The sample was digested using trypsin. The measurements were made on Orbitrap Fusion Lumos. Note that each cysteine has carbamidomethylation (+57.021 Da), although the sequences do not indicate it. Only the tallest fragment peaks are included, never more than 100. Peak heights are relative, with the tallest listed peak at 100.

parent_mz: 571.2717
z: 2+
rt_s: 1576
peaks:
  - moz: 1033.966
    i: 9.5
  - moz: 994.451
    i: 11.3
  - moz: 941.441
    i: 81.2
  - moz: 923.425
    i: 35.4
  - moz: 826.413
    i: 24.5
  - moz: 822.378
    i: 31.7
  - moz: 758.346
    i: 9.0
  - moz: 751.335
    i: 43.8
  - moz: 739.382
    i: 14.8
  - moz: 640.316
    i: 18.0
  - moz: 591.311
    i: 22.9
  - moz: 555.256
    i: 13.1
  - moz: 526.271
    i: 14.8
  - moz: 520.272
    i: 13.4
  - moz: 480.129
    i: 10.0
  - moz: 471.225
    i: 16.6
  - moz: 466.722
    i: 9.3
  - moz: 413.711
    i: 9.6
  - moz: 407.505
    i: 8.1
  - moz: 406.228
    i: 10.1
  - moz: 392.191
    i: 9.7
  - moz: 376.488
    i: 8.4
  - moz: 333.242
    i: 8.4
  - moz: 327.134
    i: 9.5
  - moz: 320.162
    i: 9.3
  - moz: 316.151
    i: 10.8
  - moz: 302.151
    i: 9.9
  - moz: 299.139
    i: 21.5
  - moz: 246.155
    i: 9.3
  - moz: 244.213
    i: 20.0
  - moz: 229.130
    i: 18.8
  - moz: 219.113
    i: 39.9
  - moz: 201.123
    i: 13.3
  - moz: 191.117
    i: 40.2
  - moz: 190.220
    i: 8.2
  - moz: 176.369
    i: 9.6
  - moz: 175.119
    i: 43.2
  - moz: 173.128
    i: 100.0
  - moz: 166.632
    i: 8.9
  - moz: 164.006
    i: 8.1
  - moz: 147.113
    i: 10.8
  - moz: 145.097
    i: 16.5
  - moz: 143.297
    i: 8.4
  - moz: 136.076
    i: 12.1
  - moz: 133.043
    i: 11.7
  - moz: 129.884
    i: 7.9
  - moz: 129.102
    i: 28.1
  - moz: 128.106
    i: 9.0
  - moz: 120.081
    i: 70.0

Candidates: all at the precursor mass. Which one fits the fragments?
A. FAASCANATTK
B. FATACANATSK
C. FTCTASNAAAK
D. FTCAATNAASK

B = FATACANATSK. Matched ions (b and y): 4 for A, 10 for B, 2 for C and 3 for D.

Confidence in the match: high
Peak assignments: 147.113 (y_1) | 406.228 (y_4) | 520.272 (y_5) | 591.311 (y_6) | 751.335 (y_7) | 822.378 (y_8) | 923.425 (y_9) | 994.451 (y_10) | 219.113 (b_2) | 320.162 (b_3) | 129.102 (y_1-H2O) | 302.151 (b_3-H2O) | 191.117 (a_2) | 120.081 (imm F) | 133.043 (imm C(cam))